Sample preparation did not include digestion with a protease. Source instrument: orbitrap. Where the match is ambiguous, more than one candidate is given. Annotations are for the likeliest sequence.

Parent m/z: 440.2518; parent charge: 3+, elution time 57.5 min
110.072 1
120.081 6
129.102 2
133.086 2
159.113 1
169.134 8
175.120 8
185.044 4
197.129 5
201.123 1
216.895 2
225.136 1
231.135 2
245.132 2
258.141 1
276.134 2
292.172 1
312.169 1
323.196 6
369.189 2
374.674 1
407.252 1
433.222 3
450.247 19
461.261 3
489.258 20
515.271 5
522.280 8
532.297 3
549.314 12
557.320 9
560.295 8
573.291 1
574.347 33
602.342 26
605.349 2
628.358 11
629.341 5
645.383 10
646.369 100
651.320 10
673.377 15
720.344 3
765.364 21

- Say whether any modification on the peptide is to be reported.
  No.

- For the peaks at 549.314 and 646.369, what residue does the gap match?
  That is a gap of 97.055, so it matches proline (P) (residue mass 97.053).

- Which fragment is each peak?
  120.08,F immonium
169.13,internal PV-CO
175.12,y1
197.13,internal PV
245.13,b4 2+
276.13,internal FQ
433.22,y3-NH3
450.25,y3
461.26,a4
489.26,b4
549.31,y4
574.35,a5
602.34,b5
629.34,y5-NH3
645.38,a6
646.37,y5
673.38,b6

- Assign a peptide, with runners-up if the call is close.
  {"FRGQLAPVFQR": "confident"}